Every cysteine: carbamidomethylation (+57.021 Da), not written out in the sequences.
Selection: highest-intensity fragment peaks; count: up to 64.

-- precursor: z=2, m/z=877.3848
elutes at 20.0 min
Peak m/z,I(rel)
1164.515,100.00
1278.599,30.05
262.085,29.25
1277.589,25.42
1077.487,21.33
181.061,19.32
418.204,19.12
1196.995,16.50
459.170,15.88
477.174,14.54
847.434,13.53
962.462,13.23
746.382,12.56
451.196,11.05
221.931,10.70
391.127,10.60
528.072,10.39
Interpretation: NM[Oxidation]NTISDDTNTINER (confidence 99%)
Modifications: oxidation on M2 | Formula: C67H112N22O31S | Calculated mass: 1752.7585 Da | Matched intensity: 79% | Bonds covered: 8 of 14 | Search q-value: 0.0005 | Order not shown by the fragments: N1-M2, N3-T4, N10-I12, N13-R15
Labelled peaks: y10 1164.515, y11 iso1 1278.599, b2 262.085, y11 1277.589, y9 1077.487, y3 418.204, b4-H2O 459.170, b4 477.174, y7 847.434, y8 962.462, y6 746.382

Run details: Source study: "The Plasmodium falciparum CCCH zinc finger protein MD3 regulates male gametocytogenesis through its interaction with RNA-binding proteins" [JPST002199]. The study asks how the CCCH zinc finger protein MD3 controls male gametocyte development in Plasmodium falciparum. Proximity labelling (BioID) of MD3 in gametocytes, followed by mass spectrometry of the biotinylated proteins, was used to map its interaction network. Experimental condition: organism: Plasmodium falciparum. The proteins underwent trypsin digestion. Fragmentation: HCD.